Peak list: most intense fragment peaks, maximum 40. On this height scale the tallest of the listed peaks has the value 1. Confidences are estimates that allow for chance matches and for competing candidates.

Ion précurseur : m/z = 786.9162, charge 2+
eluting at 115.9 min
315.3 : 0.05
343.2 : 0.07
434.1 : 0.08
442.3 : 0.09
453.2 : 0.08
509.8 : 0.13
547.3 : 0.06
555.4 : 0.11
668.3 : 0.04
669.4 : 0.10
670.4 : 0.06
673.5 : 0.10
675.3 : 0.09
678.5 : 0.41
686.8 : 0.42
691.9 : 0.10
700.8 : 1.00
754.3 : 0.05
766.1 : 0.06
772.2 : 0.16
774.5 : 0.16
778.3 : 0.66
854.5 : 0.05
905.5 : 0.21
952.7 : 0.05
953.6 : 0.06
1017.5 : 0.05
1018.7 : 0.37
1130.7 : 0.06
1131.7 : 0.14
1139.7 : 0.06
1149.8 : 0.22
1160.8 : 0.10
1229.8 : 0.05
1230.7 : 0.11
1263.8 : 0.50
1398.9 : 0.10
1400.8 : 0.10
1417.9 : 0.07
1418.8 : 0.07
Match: [TMT6plex]-FVAQVMIMNHPG
Confidence: 99%
Formula: C68[13C]4H114N17[15N]O17S2; Share of listed intensity explained: 57%; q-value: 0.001; Measured neutral mass: 1571.818 Da; Termini: one end was not made by the enzyme
Peak identities: 547.3 = b(3), 555.4 = y(5), 668.3 = y(6), 675.3 = b(4), 700.8 = b(10)(2+), 774.5 = b(5), 778.3 = p-H2O(2+), 905.5 = b(6), 1018.7 = b(7), 1131.7 = b(8)-H2O, 1149.8 = b(8), 1263.8 = b(9), 1400.8 = b(10)

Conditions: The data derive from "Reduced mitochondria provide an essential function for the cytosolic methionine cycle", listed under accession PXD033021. Taxon: Paratrimastix pyriformis. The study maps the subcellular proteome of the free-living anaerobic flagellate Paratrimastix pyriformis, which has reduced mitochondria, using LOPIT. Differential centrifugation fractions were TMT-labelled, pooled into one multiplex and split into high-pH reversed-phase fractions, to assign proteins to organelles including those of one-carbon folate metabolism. Sample conditions: material: cells; tmt channels: differential centrifugation subcellular fractions (LOPIT). The peptides come from proteins digested with trypsin. Run on Orbitrap Fusion, fragmented with CID. Fragment masses are of low resolution, good to about 0.5 m/z.